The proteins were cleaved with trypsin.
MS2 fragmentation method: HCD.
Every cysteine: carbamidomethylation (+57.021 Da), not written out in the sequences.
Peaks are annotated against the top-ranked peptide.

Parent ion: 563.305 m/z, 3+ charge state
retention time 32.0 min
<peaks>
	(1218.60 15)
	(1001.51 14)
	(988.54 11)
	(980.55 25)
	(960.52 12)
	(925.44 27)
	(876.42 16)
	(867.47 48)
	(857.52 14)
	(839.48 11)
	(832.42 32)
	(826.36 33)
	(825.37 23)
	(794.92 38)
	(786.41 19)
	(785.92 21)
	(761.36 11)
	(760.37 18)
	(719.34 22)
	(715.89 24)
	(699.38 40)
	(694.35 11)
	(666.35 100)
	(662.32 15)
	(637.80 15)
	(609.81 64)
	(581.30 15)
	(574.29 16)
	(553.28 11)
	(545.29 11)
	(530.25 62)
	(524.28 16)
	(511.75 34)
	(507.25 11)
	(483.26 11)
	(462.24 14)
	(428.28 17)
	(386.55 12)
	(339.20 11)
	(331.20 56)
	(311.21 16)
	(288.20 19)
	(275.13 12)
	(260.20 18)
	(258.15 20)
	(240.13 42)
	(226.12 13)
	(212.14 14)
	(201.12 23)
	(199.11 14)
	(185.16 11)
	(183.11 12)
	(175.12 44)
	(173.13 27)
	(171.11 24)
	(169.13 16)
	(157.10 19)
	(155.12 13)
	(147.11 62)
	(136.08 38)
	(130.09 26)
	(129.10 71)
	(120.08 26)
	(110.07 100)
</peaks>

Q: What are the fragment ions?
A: 129.10 -> a2 | 130.09 -> y1-NH3 | 147.11 -> y1 | 157.10 -> b2 | 171.11 -> int. IG | 173.13 -> int. TV-CO | 183.11 -> int. TV-H2O | 201.12 -> int. TV | 240.13 -> b3-H2O | 258.15 -> b3 | 331.20 -> y3 | 339.20 -> b4-H2O | 462.24 -> y4 | 581.30 -> y10^2 | 609.81 -> y11^2 | 666.35 -> y12^2 | 715.89 -> y13^2 | 719.34 -> y6 | 785.92 -> y15-H2O^2 | 786.41 -> y15-NH3^2 | 794.92 -> y15^2 | 832.42 -> y7 | 960.52 -> y8 | 1218.60 -> y11

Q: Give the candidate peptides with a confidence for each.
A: VGTVIGSNKLEQMPSK
Confidence in the match: very strong, 99%

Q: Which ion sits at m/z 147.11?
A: The peak at m/z 147.11 is assigned to y1, which represents the last residue (K), charge 1+.

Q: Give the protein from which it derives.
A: Poly [ADP-ribose] polymerase 1 (PARP1, P09874, Homo sapiens), residues 592 to 607 (not unique: other genes encoding it, 1).

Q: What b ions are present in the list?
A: b2 and b3.